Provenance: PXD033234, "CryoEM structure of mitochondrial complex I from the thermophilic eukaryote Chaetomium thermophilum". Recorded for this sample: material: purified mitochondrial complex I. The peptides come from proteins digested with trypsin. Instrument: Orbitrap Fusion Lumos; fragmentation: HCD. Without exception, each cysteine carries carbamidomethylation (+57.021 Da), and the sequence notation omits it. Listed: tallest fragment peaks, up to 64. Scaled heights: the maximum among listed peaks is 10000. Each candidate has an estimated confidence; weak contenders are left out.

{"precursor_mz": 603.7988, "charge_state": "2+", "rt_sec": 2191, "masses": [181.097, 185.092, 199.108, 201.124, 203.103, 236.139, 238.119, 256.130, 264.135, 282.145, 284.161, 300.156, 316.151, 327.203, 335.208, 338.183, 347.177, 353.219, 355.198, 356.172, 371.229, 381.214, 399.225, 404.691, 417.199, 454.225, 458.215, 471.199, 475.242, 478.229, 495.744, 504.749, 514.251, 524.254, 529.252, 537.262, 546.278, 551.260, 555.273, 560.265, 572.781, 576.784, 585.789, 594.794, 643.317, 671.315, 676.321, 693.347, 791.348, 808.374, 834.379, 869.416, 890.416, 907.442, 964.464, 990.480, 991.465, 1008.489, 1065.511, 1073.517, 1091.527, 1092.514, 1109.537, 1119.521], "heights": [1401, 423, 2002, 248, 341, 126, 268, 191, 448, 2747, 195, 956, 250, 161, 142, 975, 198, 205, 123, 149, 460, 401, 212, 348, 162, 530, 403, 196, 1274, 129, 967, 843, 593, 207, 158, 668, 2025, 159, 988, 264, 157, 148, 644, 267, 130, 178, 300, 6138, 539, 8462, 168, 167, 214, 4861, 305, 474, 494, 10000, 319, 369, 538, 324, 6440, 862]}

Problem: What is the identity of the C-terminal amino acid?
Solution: Arginine, symbol R.

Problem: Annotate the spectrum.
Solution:
338.18,y2
475.24,y3
546.28,y4
693.35,y5
347.18,y5++
808.37,y6
404.69,y6++
907.44,y7
454.23,y7++
1008.49,y8
504.75,y8++
1109.54,y9
555.27,y9++
199.11,b2
300.16,b3
399.23,b4
514.25,b5
869.42,b8
458.22,y3-NH3
529.25,y4-NH3
676.32,y5-NH3
791.35,y6-NH3
890.42,y7-NH3
990.48,y8-H2O
991.47,y8-NH3
495.74,y8-H2O++
1091.53,y9-H2O
1092.51,y9-NH3
181.10,b2-H2O
282.15,b3-H2O
381.21,b4-H2O
371.23,a4
594.79,precursor-H2O++
185.09,internal TT-H2O
201.12,internal TV
203.10,internal TT
316.15,internal TVD
356.17,internal FAH
417.20,internal TTVD
471.20,internal DFAH

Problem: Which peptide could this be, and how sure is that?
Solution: PTTVDFAHYR (confident, 99%)

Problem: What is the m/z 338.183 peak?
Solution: The m/z 338.183 peak is y2, meaning the last 2 residues (YR), charge 1+.

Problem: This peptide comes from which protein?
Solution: ATP synthase subunit d, mitochondrial (CTHT_0014470, G0S1Q8, Chaetomium thermophilum), residues 50 to 59.